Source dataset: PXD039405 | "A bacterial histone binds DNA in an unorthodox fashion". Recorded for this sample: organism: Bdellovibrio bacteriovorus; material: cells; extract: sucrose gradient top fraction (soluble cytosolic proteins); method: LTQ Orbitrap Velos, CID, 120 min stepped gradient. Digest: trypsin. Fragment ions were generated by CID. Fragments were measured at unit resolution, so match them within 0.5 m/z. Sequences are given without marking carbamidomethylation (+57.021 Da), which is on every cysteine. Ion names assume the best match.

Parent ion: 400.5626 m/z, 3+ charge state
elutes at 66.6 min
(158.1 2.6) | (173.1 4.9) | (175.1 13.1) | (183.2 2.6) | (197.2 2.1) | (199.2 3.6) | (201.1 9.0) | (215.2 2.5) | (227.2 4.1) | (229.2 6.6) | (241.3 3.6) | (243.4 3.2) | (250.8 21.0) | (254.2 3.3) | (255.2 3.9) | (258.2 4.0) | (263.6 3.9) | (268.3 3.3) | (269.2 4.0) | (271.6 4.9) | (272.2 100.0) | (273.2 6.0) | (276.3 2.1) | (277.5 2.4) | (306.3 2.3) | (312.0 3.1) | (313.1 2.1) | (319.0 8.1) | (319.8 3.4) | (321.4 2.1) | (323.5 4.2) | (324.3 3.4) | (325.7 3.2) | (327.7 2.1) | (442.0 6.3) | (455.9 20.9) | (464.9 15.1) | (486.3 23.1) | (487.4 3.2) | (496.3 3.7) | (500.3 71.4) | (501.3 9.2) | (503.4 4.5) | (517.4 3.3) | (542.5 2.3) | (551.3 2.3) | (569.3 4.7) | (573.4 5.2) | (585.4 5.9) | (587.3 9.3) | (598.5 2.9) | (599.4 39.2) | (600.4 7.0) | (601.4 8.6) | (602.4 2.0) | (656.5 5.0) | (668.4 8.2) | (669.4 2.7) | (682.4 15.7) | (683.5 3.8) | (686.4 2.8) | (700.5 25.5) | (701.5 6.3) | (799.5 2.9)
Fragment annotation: 158.1: y1-NH3, 175.1: y1, 201.1: y3 2+, 250.8: y4 2+, 254.2: y2-H2O, 255.2: y2-NH3, 258.2: b2, 272.2: y2, 455.9: b8-H2O 2+, 464.9: b8 2+, 486.3: b4, 487.4: b4 iso1, 500.3: y4, 501.3: y4 iso1, 599.4: b5, 600.4: b5 iso1, 601.4: y5, 602.4: y5 iso1, 682.4: b6-H2O, 683.5: b6-H2O iso1, 700.5: b6, 701.5: b6 iso1, 799.5: b7
Candidates:
* TRIDLTVEPR - almost certain, 99%
PTMs: none; Chemical formula: C51H90N16O17; Calculated monoisotopic mass: 1198.6670 Da; Mass error: -0.8 ppm; Bond coverage: 7 of 9; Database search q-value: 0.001; Protein's organism: Bdellovibrio bacteriovorus; Order taken from the database: T1-R2, I3-D4